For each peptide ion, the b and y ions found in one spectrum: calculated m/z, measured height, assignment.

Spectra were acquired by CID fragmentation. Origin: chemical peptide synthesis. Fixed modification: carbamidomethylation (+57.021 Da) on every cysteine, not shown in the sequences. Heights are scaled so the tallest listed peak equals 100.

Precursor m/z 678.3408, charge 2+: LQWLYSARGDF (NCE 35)
(242.150, 33)[b2] (281.113, 3)[y2] (338.135, 3)[y3] (428.229, 41)[b3] (464.730, 2)[y8²⁺] (494.236, 19)[y4] (509.777, 4)[b8²⁺] (538.288, 27)[b9²⁺] (541.313, 29)[b4] (557.769, 15)[y9²⁺]
(565.273, 20)[y5] (595.801, 74)[b10²⁺] (621.799, 9)[y10²⁺] (652.305, 56)[y6] (704.377, 17)[b5] (791.409, 6)[b6] (815.368, 90)[y7] (862.446, 6)[b7] (928.452, 43)[y8] (1018.547, 15)[b8]
(1075.568, 7)[b9] (1114.532, 100)[y9] (1190.595, 6)[b10]

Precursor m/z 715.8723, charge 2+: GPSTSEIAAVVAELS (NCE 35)
(219.134, 2)[y2] (348.177, 2)[y3] (419.214, 12)[y4] (518.282, 70)[y5] (559.236, 3)[b6] (617.350, 20)[y6] (672.320, 13)[b7] (688.388, 30)[y7] (743.357, 9)[b8] (759.425, 10)[y8]
(814.394, 22)[b9] (872.509, 4)[y9] (913.463, 100)[b10] (1001.551, 2)[y10] (1012.531, 30)[b11] (1083.568, 5)[b12] (1088.583, 1)[y11] (1212.611, 16)[b13]

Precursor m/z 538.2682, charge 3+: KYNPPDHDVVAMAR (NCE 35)
(175.119, 7)[y1] (246.156, 3)[y2] (274.155, 3)[y5²⁺] (292.166, 4)[b2] (323.689, 3)[y6²⁺] (358.174, 2)[b6²⁺] (377.197, 7)[y3] (381.202, 3)[y7²⁺] (406.208, 7)[b3] (426.704, 32)[b7²⁺]
(448.234, 38)[y4] (449.732, 24)[y8²⁺] (484.217, 77)[b8²⁺] (503.261, 9)[b4] (507.245, 11)[y9²⁺] (547.302, 52)[y5] (555.772, 6)[y10²⁺] (583.285, 22)[b10²⁺] (600.314, 4)[b5] (604.298, 100)[y11²⁺]
(618.804, 7)[b11²⁺] (646.370, 38)[y6] (661.320, 38)[y12²⁺] (684.324, 5)[b12²⁺] (715.341, 17)[b6] (719.843, 6)[b13²⁺] (742.851, 86)[y13²⁺] (761.397, 26)[y7] (852.400, 5)[b7] (898.456, 2)[y8]
(967.427, 1)[b8] (1110.536, 3)[y10]

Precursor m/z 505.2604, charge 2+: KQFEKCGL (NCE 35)
(189.123, 3)[y2] (239.128, 20)[y4²⁺] (257.161, 9)[b2] (303.649, 1)[y5²⁺] (331.187, 10)[b5²⁺] (349.154, 25)[y3] (404.229, 9)[b3] (411.202, 15)[b6²⁺] (439.713, 18)[b7²⁺] (441.213, 6)[y7²⁺]
(477.249, 28)[y4] (533.272, 12)[b4] (606.292, 20)[y5] (661.367, 28)[b5] (753.360, 100)[y6] (821.397, 2)[b6] (881.419, 56)[y7]

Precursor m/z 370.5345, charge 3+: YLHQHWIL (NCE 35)
(132.102, 10)[y1] (340.169, 2)[b5²⁺] (417.224, 1)[y6²⁺] (431.265, 2)[y3] (433.209, 17)[b6²⁺] (473.767, 2)[y7²⁺] (489.751, 100)[b7²⁺]

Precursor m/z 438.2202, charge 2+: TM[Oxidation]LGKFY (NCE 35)
(182.081, 15)[y1] (249.090, 46)[b2] (329.150, 14)[y2] (347.683, 2)[b6²⁺] (362.174, 20)[b3] (387.696, 11)[y6²⁺] (419.196, 5)[b4] (457.245, 4)[y3] (514.266, 34)[y4] (547.291, 8)[b5]
(627.350, 100)[y5] (694.359, 21)[b6] (774.385, 3)[y6]

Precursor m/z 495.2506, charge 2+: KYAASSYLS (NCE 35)
(217.624, 2)[b4²⁺] (219.134, 18)[y2] (261.140, 1)[b5²⁺] (292.166, 2)[b2] (363.203, 9)[b3] (382.197, 6)[y3] (386.187, 12)[b7²⁺] (434.240, 24)[b4] (442.729, 100)[b8²⁺] (469.229, 12)[y4]
(521.272, 17)[b5] (556.261, 11)[y5] (608.304, 8)[b6] (627.298, 6)[y6] (698.336, 3)[y7] (771.367, 96)[b7] (861.399, 5)[y8] (884.451, 96)[b8]

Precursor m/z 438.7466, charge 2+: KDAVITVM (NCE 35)
(150.058, 33)[y1] (249.127, 23)[y2] (314.687, 2)[b6²⁺] (315.166, 1)[b3] (350.174, 47)[y3] (364.221, 17)[b7²⁺] (414.235, 33)[b4] (463.258, 30)[y4] (527.319, 68)[b5] (562.327, 2)[y5]
(628.366, 33)[b6] (727.435, 100)[b7]

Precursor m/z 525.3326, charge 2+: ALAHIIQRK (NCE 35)
(185.128, 12)[b2] (253.658, 4)[b5²⁺] (256.166, 5)[b3] (303.214, 11)[y2] (329.224, 2)[y5²⁺] (374.229, 1)[b7²⁺] (393.224, 35)[b4] (397.753, 96)[y6²⁺] (431.272, 24)[y3] (433.272, 100)[y7²⁺]
(452.280, 49)[b8²⁺] (489.814, 19)[y8²⁺] (506.309, 61)[b5] (544.357, 84)[y4] (619.393, 14)[b6] (657.441, 67)[y5] (747.451, 8)[b7] (794.500, 19)[y6] (865.537, 34)[y7] (903.552, 8)[b8]

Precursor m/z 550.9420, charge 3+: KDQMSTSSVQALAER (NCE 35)
(175.119, 6)[y1] (244.129, 3)[b2] (244.645, 2)[y4²⁺] (252.118, 1)[b4²⁺] (280.164, 3)[y5²⁺] (304.162, 7)[y2] (344.193, 6)[y6²⁺] (372.188, 3)[b3] (375.199, 18)[y3] (389.674, 2)[b7²⁺]
(393.727, 6)[y7²⁺] (433.190, 3)[b8²⁺] (437.243, 2)[y8²⁺] (480.759, 7)[y9²⁺] (482.724, 10)[b9²⁺] (488.283, 16)[y4] (503.228, 3)[b4] (531.283, 10)[y10²⁺] (559.320, 22)[y5] (574.799, 3)[y11²⁺]
(582.272, 14)[b11²⁺] (590.260, 11)[b5] (638.814, 17)[b12²⁺] (640.319, 9)[y12²⁺] (674.332, 12)[b13²⁺] (687.378, 20)[y6] (691.308, 3)[b6] (704.348, 100)[y13²⁺] (738.854, 6)[b14²⁺] (761.862, 54)[y14²⁺]
(786.447, 12)[y7] (865.372, 2)[b8] (873.479, 6)[y8] (960.511, 1)[y9] (964.440, 6)[b9] (1092.499, 2)[b10]

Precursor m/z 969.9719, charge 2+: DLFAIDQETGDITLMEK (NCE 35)
(376.187, 18)[b3] (407.196, 32)[y3] (447.224, 36)[b4] (504.258, 5)[y9²⁺] (520.280, 23)[y4] (560.308, 25)[b5] (621.328, 50)[y5] (632.808, 5)[y11²⁺] (675.335, 20)[b6] (690.322, 7)[y12²⁺]
(734.412, 11)[y6] (746.864, 11)[y13²⁺] (782.382, 32)[y14²⁺] (803.393, 45)[b7] (849.439, 23)[y7] (855.916, 64)[y15²⁺] (906.460, 64)[y8] (912.458, 11)[y16²⁺] (932.436, 50)[b8] (1007.508, 80)[y9]
(1033.484, 32)[b9] (1090.505, 14)[b10] (1136.550, 50)[y10] (1205.532, 14)[b11] (1264.609, 57)[y11] (1318.616, 82)[b12] (1379.636, 100)[y12] (1419.664, 25)[b13] (1492.720, 32)[y13] (1532.748, 32)[b14]
(1563.757, 14)[y14] (1663.788, 27)[b15] (1792.831, 16)[b16]

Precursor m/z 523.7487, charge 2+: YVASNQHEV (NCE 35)
(263.139, 40)[b2] (334.176, 8)[b3] (384.188, 3)[y3] (392.683, 4)[y7²⁺] (421.208, 5)[b4] (442.217, 3)[y8²⁺] (465.209, 27)[b8²⁺] (512.246, 3)[y4] (626.289, 5)[y5] (713.321, 19)[y6]
(784.358, 100)[y7] (800.369, 1)[b7] (883.427, 2)[y8]